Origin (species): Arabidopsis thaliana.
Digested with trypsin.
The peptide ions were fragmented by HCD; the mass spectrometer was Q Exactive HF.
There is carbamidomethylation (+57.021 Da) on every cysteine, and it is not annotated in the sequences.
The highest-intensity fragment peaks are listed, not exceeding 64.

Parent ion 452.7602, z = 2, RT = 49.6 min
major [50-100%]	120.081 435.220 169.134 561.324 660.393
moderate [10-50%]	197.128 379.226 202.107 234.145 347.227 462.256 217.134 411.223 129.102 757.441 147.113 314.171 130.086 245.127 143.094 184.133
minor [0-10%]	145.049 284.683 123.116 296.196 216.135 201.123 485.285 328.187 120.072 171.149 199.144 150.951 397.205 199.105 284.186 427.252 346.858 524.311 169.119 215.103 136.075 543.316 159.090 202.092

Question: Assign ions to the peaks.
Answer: 120.081 -> imm. F, 129.102 -> y1-H2O, 130.086 -> y1-NH3, 147.113 -> y1, 169.134 -> internal-PV-CO, 171.149 -> internal-VV-CO, 197.128 -> internal-PV, 199.144 -> internal-VV, 201.123 -> internal-LS, 215.103 -> internal-VD, 216.135 -> y2-H2O, 217.134 -> a2, 234.145 -> y2, 245.127 -> b2, 296.196 -> internal-PVV, 314.171 -> internal-VVD, 328.187 -> internal-VDL, 347.227 -> y3, 379.226 -> y7(2+), 411.223 -> internal-PVVD, 427.252 -> internal-VVDL, 462.256 -> y4, 524.311 -> internal-PVVDL, 543.316 -> y5-H2O, 561.324 -> y5, 660.393 -> y6, 757.441 -> y7

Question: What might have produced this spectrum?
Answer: FPVVDLSK
ID confidence: 99%